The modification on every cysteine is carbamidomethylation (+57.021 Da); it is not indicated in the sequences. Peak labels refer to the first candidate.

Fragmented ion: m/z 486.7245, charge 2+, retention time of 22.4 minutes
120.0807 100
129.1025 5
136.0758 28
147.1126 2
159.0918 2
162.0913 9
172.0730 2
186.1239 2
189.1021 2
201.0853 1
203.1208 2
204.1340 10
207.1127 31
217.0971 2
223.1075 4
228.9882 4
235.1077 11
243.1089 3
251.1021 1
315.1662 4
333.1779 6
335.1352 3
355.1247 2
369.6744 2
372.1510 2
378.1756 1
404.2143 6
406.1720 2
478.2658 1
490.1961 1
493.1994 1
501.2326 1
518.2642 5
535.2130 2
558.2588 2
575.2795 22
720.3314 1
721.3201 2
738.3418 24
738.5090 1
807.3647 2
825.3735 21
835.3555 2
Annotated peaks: {"147.11": "y1+", "204.13": "y2+", "333.18": "y3+", "404.21": "y4+", "575.28": "y6+", "738.34": "y7+", "369.67": "y7++", "825.37": "y8+", "235.11": "b2+", "129.10": "y1-H2O+", "186.12": "y2-H2O+", "315.17": "y3-H2O+", "501.23": "y5-NH3+", "720.33": "y7-H2O+", "721.32": "y7-NH3+", "807.36": "y8-H2O+", "217.10": "b2-H2O+", "207.11": "a2+", "172.07": "internal GN", "201.09": "internal AE", "223.11": "internal SY-CO", "243.11": "internal GNA", "251.10": "internal SY", "335.14": "internal YGN", "372.15": "internal GNAE", "406.17": "internal YGNA", "120.08": "immonium F", "136.08": "immonium Y"}
Best match: FSYGNAEGK, probability 0.99
Modified residues: none
Chemical formula: C43H61N11O15
Theoretical neutral mass: 971.4349 Da
Precursor error: -0.4 ppm
Intensity explained: 89%
Bonds covered: 7 of 8

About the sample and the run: The proteins underwent trypsin digestion. Precursors were fragmented using HCD; instrument: Orbitrap Exploris 480.